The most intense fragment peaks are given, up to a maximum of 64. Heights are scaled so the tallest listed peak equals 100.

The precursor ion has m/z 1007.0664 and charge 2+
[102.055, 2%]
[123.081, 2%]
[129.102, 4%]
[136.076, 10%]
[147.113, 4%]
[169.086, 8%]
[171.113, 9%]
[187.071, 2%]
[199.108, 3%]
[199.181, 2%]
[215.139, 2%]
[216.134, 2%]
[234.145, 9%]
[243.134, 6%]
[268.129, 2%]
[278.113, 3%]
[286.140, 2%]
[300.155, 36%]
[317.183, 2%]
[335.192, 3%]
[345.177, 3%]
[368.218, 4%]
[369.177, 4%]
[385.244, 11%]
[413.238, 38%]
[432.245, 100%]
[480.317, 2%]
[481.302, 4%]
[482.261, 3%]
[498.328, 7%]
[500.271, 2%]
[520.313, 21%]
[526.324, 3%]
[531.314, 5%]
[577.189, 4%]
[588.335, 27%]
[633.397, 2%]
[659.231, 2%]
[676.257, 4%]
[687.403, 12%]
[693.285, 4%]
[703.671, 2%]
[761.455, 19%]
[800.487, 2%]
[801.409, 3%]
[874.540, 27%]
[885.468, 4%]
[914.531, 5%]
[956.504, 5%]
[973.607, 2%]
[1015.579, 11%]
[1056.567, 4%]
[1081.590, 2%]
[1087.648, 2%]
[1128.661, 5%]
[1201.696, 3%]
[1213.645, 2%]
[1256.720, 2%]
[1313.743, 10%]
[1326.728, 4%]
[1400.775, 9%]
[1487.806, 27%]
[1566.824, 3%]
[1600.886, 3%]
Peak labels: 147.113 = y(1) +K | 234.145 = y(2) +S | 335.192 = y(3) +T | 432.245 = y(4) +P | 531.314 = y(5) +V | 588.335 = y(6) +G | 687.403 = y(7) +V | 800.487 = y(8) +I | 914.531 = y(9) +N | 1015.579 = y(10) +T | 1128.661 = y(11) +L | 1256.720 = y(12) +Q | 1313.743 = y(13) +G | 1400.775 = y(14) +S | 1487.806 = y(15) +S | 1600.886 = y(16) +I | 171.113 = b(2) +LG | 300.155 = b(3) +E | 413.238 = b(4) +L | 526.324 = b(5) +I | 885.468 = b(9) | 1213.645 = b(12) +LTN | 1326.728 = b(13) +I | 129.102 = y(1)-H2O | 216.134 = y(2)-H2O | 317.183 = y(3)-H2O | 1081.590 = b(11)-H2O | 385.244 = a(4) | 498.328 = a(5) | 187.071 = int. GE | 199.108 = int. PT | 215.139 = int. LT | 243.134 = int. EL | 268.129 = int. PTS-H2O | 286.140 = int. PTS | 345.177 = int. ISSG | 102.055 = imm E
Peptide: LGELISSGQLTNIVGVPTSK (confidence 0.50); or LGELLSSGQLTNIVGVPTSK (confidence 0.50)
The sequence fits with Ile and with Leu.
Precursor neutral mass: 2012.118 Da

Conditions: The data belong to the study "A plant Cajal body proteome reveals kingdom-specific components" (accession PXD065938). organism=Nicotiana benthamiana. Experimental condition: material: leaf; extract: streptavidin-enriched biotinylated proteins; treatment: biotin labelling; method: Q Exactive HF, top7; pooled peak list. Proteins were proteolysed with trypsin. Processing: isotope clusters collapsed and converted to charge 1; other peaks left as measured.